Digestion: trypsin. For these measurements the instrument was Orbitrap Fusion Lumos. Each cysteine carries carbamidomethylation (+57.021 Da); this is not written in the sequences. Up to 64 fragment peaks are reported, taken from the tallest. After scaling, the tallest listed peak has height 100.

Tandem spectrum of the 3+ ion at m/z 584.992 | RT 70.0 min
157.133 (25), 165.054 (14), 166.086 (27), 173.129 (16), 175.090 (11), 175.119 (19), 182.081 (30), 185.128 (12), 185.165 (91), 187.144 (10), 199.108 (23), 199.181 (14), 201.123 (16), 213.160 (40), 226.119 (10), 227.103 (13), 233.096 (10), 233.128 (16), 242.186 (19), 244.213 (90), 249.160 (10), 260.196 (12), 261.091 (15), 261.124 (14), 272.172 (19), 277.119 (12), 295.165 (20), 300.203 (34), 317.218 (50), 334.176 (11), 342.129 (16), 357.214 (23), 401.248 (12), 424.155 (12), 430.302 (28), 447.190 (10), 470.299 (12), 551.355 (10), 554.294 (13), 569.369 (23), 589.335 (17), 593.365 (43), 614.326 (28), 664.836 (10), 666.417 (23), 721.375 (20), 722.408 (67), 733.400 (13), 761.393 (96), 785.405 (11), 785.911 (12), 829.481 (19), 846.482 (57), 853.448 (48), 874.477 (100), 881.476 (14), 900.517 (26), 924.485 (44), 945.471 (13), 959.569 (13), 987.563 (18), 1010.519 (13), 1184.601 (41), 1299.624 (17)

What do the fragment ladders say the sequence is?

Precursor (3+) at m/z 584.992: neutral mass 1751.954 Da.

Reading the y ions from the C-terminus, with water plus a proton (19.018) as the start:
y2 260.196: +241.178 = a gap, perhaps K + L/I
y3 317.218: +57.022 = G
y4 430.302: +113.084 = L/I
y5 593.365: +163.063 = Y
y6 722.408: +129.043 = E
y7 853.448: +131.040 = M
y8 924.485: +71.037 = A
y10 1184.601: +260.116 = a gap, perhaps L/I + M(+15.99), or P + Y
y11 1299.624: +115.023 = D
Whole peptide (MH+) minus the last y ion: 453.34 = an unresolved gap

The b ions, taken from the N-terminus, build up from a proton (1.007):
b2 213.160: +212.153 = a gap, perhaps L/I + V
b? 569.369: +356.209 = an unresolved gap
b? 666.417: +97.048 = P
b? 829.481: +163.064 = Y
b? 900.517: +71.036 = A

Joining the ladders at b 213.160 and y 1299.624: 241.18 = a gap, perhaps K + L/I

From these steps alone: <212.153><241.18>DPYAMEYLG<241.178>. Mass does not tell L from I, so L stands for either.

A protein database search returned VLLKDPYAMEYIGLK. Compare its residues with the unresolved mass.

The gap of 212.153 is VL, calculated 212.152.
The gap of 241.18 is LK, calculated 241.179.
The gap of 241.178 is LK, calculated 241.179.
Whole peptide: calculated 1751.953 Da, measured 1751.954.

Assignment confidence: high, 99%
Annotation: 260.196 (y2+); 317.218 (y3+); 430.302 (y4+); 593.365 (y5+); 722.408 (y6+); 853.448 (y7+); 924.485 (y8+); 1184.601 (y10+); 1299.624 (y11+); 213.160 (b2+); 569.369 (b5+); 666.417 (b6+); 829.481 (b7+); 900.517 (b8+); 242.186 (y2-H2O+); 551.355 (b5-H2O+); 185.165 (a2+); 334.176 (internal YIG); 357.214 (internal LKD); 424.155 (internal MEY); 447.190 (internal DPYA); 470.299 (internal LLKD)